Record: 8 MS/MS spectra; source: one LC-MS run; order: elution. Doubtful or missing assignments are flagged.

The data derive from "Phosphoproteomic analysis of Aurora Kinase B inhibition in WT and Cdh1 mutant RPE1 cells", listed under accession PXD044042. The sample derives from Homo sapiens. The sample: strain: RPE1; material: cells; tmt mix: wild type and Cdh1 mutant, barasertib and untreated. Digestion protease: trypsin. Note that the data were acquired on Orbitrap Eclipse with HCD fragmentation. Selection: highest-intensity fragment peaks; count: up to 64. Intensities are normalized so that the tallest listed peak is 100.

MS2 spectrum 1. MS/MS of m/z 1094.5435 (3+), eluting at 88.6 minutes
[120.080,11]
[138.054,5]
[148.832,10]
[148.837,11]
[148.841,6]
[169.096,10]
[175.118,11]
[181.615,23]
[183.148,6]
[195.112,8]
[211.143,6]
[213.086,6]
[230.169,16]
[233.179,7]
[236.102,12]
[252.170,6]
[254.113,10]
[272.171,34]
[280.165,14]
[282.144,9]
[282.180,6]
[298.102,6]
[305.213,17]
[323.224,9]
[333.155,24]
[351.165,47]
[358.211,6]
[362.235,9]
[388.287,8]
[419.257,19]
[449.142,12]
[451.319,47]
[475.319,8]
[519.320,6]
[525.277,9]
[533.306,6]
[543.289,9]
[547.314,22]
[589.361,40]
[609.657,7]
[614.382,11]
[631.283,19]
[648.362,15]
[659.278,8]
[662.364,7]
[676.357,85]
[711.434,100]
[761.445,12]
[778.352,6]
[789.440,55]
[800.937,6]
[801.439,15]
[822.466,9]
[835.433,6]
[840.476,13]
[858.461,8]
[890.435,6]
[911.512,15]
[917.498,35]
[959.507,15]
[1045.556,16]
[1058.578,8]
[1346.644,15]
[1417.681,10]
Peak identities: y1 +K(+304.21) = 451.319 | y2 +Y = 614.382 | y3 +P = 711.434 | y4 +E = 840.476 | y5 +A = 911.512 | y6 +F = 1058.578 | b1 +(+304.21)-N = 419.257 | b2 +Q = 547.314 | b3 +E = 676.357 | b4 +I = 789.440 | b5 +Q = 917.498 | b6 +Q = 1045.556 | b9 +GED = 1346.644 | b10 +A = 1417.681 | y4-H2O = 822.466 | a2 = 519.320 | a3 = 648.362 | a4 = 761.445 | internal PL-CO = 183.148 | internal PP = 195.112 | internal PL = 211.143 | internal PLF = 358.211 | internal PPS(+79.97)S = 449.142 | internal PPS(+79.97)SPL = 659.278 | imm(F) = 120.080 | tag ion = 305.213
Top candidate: (+304.21)-NQEIQQGEDAFPPS(+79.97)SPLFAEPYK(+304.21) via the M+1 peak
Match confidence: probable, 90%

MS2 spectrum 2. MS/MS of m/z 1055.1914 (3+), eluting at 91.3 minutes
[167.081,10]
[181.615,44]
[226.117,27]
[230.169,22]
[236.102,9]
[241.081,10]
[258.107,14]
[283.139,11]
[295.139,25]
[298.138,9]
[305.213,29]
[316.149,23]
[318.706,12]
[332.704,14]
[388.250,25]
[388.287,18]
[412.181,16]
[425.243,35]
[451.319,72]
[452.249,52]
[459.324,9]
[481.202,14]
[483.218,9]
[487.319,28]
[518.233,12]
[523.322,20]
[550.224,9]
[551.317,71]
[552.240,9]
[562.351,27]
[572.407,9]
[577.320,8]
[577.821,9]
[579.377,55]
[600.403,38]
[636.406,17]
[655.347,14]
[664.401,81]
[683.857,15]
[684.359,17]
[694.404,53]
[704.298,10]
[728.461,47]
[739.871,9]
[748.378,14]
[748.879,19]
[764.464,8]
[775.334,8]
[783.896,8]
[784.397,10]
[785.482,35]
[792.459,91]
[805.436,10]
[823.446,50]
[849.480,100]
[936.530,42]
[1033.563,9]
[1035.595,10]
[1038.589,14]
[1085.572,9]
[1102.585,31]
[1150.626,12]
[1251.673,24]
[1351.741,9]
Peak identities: y1 +K(+304.21) = 451.319 | y2 +Q = 579.377 | y3 +D = 694.404 | y4 +E = 823.446 | y5 +L = 936.530 | y6 +V = 1035.595 | y7 +D = 1150.626 | y8 +T = 1251.673 | b1 +(+304.21)-M(+15.99) = 452.249 | b2 +V = 551.317 | b3 +I = 664.401 | b4 +Q = 792.459 | b5 +G = 849.480 | b7 +PS = 1033.563 | y2-NH3 = 562.351 | y4-H2O = 805.436 | b2-CH4SO = 487.319 | b3-CH4SO = 600.403 | b4-CH4SO = 728.461 | b5-CH4SO = 785.482 | b8-H3PO4 = 1102.585 | a2 = 523.322 | a3 = 636.406 | a4 = 764.464 | internal PQ = 226.117 | internal GEA = 258.107 | internal QGP = 283.139 | internal VTD-H2O = 298.138 | internal VTD = 316.149 | internal PQGE = 412.181 | internal PQGEA = 483.218 | tag ion = 305.213
Top candidate: (+304.21)-M(+15.99)VIQGPSS(+79.97)PQGEAMVTDVLEDQK(+304.21)
Match confidence: probable, 95%
Precursor mass error: +1.5 ppm

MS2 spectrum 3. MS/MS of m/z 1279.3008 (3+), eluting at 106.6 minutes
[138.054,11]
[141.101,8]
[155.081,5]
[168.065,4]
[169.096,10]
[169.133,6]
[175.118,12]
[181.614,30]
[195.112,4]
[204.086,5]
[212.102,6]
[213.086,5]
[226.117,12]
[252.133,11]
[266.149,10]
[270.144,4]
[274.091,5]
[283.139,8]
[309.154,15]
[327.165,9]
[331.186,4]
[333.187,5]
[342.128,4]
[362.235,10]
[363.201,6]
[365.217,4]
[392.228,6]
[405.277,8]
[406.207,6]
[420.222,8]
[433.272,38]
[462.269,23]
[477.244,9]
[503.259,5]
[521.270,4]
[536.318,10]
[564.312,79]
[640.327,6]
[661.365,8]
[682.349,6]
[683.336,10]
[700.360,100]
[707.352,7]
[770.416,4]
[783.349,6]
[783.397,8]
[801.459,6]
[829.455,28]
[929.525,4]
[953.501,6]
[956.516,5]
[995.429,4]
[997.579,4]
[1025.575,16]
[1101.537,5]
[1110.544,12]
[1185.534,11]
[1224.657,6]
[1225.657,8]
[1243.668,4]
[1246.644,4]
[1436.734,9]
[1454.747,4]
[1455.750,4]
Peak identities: y1 +R = 175.118 | y6 = 700.360 | b1 +(+304.21)-G = 362.235 | b2 +A = 433.272 | b3 +M = 564.312 | b4 +P = 661.365 | b6 +PA = 829.455 | b8 +PV = 1025.575 | y6-H2O = 682.349 | y6-NH3 = 683.336 | y7-H3PO4 = 783.397 | y9-H3PO4 = 953.501 | y12-H3PO4 = 1224.657 | y14-H3PO4 = 1436.734 | y23-H2O^2 = 1185.534 | a2 = 405.277 | a3 = 536.318 | a6 = 801.459 | a8 = 997.579 | precursor-H3PO4^3 = 1246.644 | internal PA-CO = 141.101 | internal PG = 155.081 | internal PA = 169.096 | internal PP = 195.112 | internal PD = 213.086 | internal PAG = 226.117 | internal PPG = 252.133 | internal PPA = 266.149 | internal TPA = 270.144 | internal PAGT = 327.165 | internal PPAP = 363.201 | internal PAPV = 365.217 | internal PAPPG = 420.222 | internal PPAPV = 462.269 | internal PPGPAT = 521.270 | y12-H3PO4 iso1 = 1225.657
Top candidate: (+304.21)-GAMPPAPVPAGTPAPPGPATMMPDGTLGLT(+79.97)PPTTER
Match confidence: probable, 85%
Other possibilities: something unlisted (outside chance, 15%)
Precursor mass error: +2.2 ppm

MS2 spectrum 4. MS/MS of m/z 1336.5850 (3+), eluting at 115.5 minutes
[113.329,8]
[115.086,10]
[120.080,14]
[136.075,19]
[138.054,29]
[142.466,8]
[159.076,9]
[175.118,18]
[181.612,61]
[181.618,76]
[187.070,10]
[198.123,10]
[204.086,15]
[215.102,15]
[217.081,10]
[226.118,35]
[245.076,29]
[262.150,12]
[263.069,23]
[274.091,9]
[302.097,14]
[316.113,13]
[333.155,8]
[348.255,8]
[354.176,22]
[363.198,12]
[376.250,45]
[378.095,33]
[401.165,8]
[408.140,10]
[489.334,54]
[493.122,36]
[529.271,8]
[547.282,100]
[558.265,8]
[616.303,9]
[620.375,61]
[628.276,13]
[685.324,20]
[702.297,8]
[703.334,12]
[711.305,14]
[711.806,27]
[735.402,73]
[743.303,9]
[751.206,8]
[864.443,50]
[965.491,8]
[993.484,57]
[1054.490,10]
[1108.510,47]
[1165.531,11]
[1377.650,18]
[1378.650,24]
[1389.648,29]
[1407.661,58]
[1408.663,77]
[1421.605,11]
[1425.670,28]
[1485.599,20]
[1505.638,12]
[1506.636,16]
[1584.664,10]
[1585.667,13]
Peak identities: y1 +R = 175.118 | y2 +S = 262.150 | y3 +T = 363.198 | y5 +PS = 547.282 | y13 = 1505.638 | b1 +(+304.21)-A = 376.250 | b2 +L = 489.334 | b3 +M = 620.375 | b4 +D = 735.402 | b5 +E = 864.443 | b6 +E = 993.484 | b7 +D = 1108.510 | b10 +M(+15.99)DD = 1485.599 | b11 +V = 1584.664 | y5-H2O = 529.271 | y6-H3PO4 = 616.303 | y7-H3PO4 = 703.334 | y10-H3PO4 = 1054.490 | y13-H3PO4 = 1407.661 | b10-CH4SO = 1421.605 | a1 = 348.255 | a6 = 965.491 | internal DA-CO = 159.076 | internal DA = 187.070 | internal PQ-CO = 198.123 | internal DV = 215.102 | internal DE-CO = 217.081 | internal PQ = 226.118 | internal DE = 245.076 | internal DM(+15.99) = 263.069 | internal DAD = 302.097 | internal ADE = 316.113 | internal QGF = 333.155 | internal PQQ = 354.176 | internal DM(+15.99)D = 378.095 | internal VDAD = 401.165 | internal DEY = 408.140 | internal DM(+15.99)DD = 493.122 | internal PQQGF = 558.265 | imm(F) = 120.080 | imm(Y) = 136.075 | y13-H3PO4 iso1 = 1408.663 | y13 iso1 = 1506.636 | b11 iso1 = 1585.667
Top candidate: (+304.21)-ALMDEEDM(+15.99)DDVVDADEYLIPQQGFFSS(+79.97)PSTSR
Match confidence: probable, 95%
Precursor mass error: -0.2 ppm

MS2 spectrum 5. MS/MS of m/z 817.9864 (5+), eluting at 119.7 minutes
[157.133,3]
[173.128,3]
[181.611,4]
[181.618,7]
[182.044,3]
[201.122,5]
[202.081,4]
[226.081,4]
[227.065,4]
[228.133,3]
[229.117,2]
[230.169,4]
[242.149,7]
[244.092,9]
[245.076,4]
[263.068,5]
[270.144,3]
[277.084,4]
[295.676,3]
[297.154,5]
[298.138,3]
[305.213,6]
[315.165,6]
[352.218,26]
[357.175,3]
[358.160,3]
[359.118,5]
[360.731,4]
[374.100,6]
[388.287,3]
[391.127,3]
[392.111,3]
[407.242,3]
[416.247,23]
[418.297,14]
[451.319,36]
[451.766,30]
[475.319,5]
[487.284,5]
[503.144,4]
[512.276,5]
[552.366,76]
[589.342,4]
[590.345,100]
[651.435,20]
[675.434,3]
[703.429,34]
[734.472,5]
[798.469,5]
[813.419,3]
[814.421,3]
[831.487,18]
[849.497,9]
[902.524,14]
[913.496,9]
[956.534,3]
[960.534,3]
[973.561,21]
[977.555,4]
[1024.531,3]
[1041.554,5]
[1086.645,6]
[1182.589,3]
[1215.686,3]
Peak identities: y1 +K(+304.21) = 451.319 | y2 +T = 552.366 | y3 +V = 651.435 | y4 +M(+15.99) = 798.469 | y5 +D = 913.496 | y6 +Q = 1041.554 | b1 +(+304.21)-I = 418.297 | b2 +G = 475.319 | b3 +D = 590.345 | b4 +L = 703.429 | b5 +Q = 831.487 | b6 +A = 902.524 | b7 +A = 973.561 | b8 +I = 1086.645 | b9 +E = 1215.686 | y4-CH4SO = 734.472 | y5-CH4SO = 849.497 | y6-CH4SO = 977.555 | y6-NH3 = 1024.531 | y6-H2O^2 = 512.276 | b7-NH3 = 956.534 | a4 = 675.434 | internal VT-CO = 173.128 | internal VT = 201.122 | internal EN-H2O = 226.081 | internal ED-H2O = 227.065 | internal IN = 228.133 | internal DL = 229.117 | internal LQ = 242.149 | internal EN = 244.092 | internal ED = 245.076 | internal DM(+15.99) = 263.068 | internal EM(+15.99) = 277.084 | internal DLQ = 357.175 | internal IED = 358.160 | internal DEN = 359.118 | internal DEM(+15.99)-H2O = 374.100 | internal QDM(+15.99) = 391.127 | internal DEM(+15.99) = 392.111 | tag ion = 305.213
Top candidate: (+304.21)-IGDLQAAIEDEM(+15.99)ESDENEDLINS(+79.97)LQDM(+15.99)VTK(+304.21)
Match confidence: uncertain, 55%
Other possibilities: (+304.21)-IGDLQAAIEDEM(+15.99)ES(+79.97)DENEDLINSLQDM(+15.99)VTK(+304.21) (uncertain, 45%)
Localization is not certain.

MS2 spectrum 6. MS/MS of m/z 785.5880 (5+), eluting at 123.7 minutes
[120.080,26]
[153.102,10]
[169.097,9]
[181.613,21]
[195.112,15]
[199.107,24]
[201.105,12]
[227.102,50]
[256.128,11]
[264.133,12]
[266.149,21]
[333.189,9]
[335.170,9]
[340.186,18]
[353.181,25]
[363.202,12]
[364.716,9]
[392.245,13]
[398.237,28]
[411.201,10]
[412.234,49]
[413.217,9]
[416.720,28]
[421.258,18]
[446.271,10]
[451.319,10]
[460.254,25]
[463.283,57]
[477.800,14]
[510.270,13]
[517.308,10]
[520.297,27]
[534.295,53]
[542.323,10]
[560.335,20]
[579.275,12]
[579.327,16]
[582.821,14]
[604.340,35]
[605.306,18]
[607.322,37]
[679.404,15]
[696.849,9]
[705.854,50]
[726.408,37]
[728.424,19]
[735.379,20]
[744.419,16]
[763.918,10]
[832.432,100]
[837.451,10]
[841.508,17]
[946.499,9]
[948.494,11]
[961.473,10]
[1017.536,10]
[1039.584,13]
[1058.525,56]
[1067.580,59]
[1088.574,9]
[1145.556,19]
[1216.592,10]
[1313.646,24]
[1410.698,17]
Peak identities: y3 +ASR = 333.189 | y4 +L = 446.271 | y5 +A = 517.308 | y6 +S = 604.340 | y7 +M = 735.379 | y8 +P = 832.432 | y8^2 = 416.720 | y9 +E = 961.473 | y10 +P = 1058.525 | y11 +S = 1145.556 | y12 +A = 1216.592 | y13 +P = 1313.646 | y14 +P = 1410.698 | y14^2 = 705.854 | b1 +(+304.21)-S = 392.245 | b2 +A = 463.283 | b3 +P = 560.335 | y14-H2O^2 = 696.849 | b3-H2O = 542.323 | b5-H3PO4 = 726.408 | b8-H3PO4 = 1067.580 | internal AP = 169.097 | internal PP = 195.112 | internal TP = 199.107 | internal PE = 227.102 | internal PAS = 256.128 | internal APP = 266.149 | internal PEL = 340.186 | internal PPAS = 353.181 | internal PPPA = 363.202 | internal PPAF = 413.217 | internal PPPPA = 460.254 | internal PPPAF = 510.270 | internal PPASPE = 579.275 | internal PPPPAF = 607.322 | imm(F) = 120.080
Top candidate: (+304.21)-SAPPS(+79.97)PPFPPPPAFPELAAC(+57.02)TPPASPEPMSALASR
Match confidence: secure, 99%
Precursor mass error: +0.9 ppm

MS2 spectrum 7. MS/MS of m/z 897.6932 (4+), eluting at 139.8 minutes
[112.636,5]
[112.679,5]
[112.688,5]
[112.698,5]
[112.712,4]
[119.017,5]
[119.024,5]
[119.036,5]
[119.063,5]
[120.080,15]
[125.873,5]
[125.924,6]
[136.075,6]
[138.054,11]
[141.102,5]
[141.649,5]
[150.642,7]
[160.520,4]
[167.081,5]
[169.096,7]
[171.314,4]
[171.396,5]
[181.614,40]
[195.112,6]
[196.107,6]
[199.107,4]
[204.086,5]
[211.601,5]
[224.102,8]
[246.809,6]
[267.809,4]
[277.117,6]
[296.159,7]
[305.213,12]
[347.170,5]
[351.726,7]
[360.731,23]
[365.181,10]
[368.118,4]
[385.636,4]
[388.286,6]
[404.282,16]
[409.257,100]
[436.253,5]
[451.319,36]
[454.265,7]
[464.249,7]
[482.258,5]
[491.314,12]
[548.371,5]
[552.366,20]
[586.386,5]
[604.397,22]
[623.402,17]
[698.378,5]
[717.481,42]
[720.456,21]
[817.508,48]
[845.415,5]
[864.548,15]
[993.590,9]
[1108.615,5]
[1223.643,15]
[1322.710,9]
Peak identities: y1 +K(+304.21) = 451.319 | y2 +T = 552.366 | y3 +A = 623.402 | y4 +P = 720.456 | y4^2 = 360.731 | y5 +P = 817.508 | y5^2 = 409.257 | b1 +(+304.21)-V = 404.282 | b2 +S = 491.314 | b3 +L = 604.397 | b4 +L = 717.481 | b5 +F = 864.548 | b6 +E = 993.590 | b7 +D = 1108.615 | b8 +D = 1223.643 | b9 +V = 1322.710 | y4-H2O^2 = 351.726 | b3-H2O = 586.386 | internal PA-CO = 141.102 | internal PA = 169.096 | internal PP = 195.112 | internal PT = 199.107 | internal FE = 277.117 | internal PPT = 296.159 | internal PPTSV = 482.258 | imm(F) = 120.080 | tag ion = 305.213
Top candidate: (+304.21)-VSLLFEDDVDS(+79.97)GGSLFGS(+79.97)PPTSVPPATK(+304.21)
Match confidence: outside chance, 25%
Other possibilities: (+304.21)-VSLLFEDDVDSGGS(+79.97)LFGS(+79.97)PPTSVPPATK(+304.21) (outside chance, 20%); (+304.21)-VSLLFEDDVDSGGSLFGS(+79.97)PPTS(+79.97)VPPATK(+304.21) (outside chance, 15%); (+304.21)-VSLLFEDDVDSGGSLFGS(+79.97)PPT(+79.97)SVPPATK(+304.21) (outside chance, 10%); something unlisted (outside chance, 30%)
Localization is not certain.

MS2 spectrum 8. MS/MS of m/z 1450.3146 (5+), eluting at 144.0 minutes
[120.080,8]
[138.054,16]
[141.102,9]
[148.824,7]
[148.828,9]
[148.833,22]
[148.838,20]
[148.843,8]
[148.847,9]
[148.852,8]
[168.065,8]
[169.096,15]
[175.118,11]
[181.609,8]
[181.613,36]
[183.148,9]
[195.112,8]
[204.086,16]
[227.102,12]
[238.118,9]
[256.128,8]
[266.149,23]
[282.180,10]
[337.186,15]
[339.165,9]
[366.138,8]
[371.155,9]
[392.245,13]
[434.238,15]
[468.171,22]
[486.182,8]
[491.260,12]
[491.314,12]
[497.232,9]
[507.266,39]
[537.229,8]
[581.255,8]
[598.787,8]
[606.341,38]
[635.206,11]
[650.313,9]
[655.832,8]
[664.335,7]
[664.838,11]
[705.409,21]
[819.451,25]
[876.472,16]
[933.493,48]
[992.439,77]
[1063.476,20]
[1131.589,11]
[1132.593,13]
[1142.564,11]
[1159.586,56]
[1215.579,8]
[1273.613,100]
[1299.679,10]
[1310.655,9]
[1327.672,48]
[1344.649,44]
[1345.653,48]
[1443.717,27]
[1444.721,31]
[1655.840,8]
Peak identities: no ion series assigned
Top candidate: unknown